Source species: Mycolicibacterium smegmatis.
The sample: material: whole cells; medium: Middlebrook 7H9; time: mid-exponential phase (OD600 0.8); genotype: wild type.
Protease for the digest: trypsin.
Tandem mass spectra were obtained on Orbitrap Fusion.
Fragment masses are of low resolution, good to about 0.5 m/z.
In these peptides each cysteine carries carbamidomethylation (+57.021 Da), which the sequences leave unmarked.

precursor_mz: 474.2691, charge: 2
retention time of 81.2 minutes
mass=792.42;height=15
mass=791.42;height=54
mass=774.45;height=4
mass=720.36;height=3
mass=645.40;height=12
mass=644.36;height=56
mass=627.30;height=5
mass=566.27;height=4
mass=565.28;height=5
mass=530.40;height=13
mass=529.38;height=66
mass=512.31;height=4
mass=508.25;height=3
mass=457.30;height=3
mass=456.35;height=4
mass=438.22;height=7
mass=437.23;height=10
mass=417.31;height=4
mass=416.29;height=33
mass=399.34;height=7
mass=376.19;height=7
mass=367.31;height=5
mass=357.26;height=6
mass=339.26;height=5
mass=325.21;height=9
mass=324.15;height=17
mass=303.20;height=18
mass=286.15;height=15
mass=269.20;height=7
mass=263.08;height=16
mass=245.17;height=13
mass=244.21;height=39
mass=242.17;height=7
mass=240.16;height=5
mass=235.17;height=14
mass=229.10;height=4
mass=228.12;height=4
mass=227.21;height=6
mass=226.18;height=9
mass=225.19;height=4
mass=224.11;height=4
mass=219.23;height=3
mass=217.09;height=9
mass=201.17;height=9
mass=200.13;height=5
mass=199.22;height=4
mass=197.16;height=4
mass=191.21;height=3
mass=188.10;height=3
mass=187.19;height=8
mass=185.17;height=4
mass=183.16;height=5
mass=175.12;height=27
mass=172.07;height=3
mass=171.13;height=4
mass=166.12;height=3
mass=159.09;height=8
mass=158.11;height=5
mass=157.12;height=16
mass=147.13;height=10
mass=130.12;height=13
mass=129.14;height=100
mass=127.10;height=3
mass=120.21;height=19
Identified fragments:
m/z 120.21: immonium F
m/z 129.14: a2
m/z 157.12: b2
m/z 175.12: y1
m/z 286.15: b3-H2O or y2-NH3
m/z 303.20: y2
m/z 399.34: y3-NH3
m/z 416.29: y3
m/z 417.31: y3 isotope
m/z 512.31: y4-NH3
m/z 529.38: y4
m/z 530.40: y4 isotope
m/z 644.36: y5
m/z 645.40: b6
m/z 774.45: y6-NH3
m/z 791.42: y6
m/z 792.42: y6 isotope
Top candidate: GVFDLLQR
ID confidence: 0.99
Other contenders: none
Modifications: none | Chemical formula: C43H70N12O12 | Calculated monoisotopic mass: 946.5236 Da | Intensity explained: 58% | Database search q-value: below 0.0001 | Source protein: Pup--protein ligase (pafA, A0QZ42) | Location: 365-372 | Measured neutral mass: 946.524 Da